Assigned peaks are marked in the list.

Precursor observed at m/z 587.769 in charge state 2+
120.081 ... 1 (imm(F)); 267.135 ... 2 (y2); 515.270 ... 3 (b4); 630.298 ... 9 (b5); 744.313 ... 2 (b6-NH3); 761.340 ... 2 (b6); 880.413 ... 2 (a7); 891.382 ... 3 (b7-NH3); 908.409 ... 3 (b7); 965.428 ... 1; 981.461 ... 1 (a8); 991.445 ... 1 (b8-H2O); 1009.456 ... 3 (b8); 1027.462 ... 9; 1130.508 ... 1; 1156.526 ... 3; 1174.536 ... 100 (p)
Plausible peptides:
* RRSDDMFTF (very strong, 99%)
Mods: none
Molecular formula: C50H75N15O16S
Calculated monoisotopic mass: 1173.5237 Da
Backbone bonds with an ion: 5 of 8
Protein match: E3 SUMO-protein ligase RanBP2 (RANBP2, P49792)
Protein's organism: Homo sapiens
Measured neutral mass: 1173.523 Da
Stretches of unproven order: R1-D4

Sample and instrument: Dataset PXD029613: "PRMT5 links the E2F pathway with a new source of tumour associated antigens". Sampled organism(s): Homo sapiens. Conditions of this sample: strain: HCT116; material: colon cancer cells. Keep in mind that nobody digested this sample with a protease before measuring it. The experiment used Orbitrap Fusion Lumos as its mass spectrometer.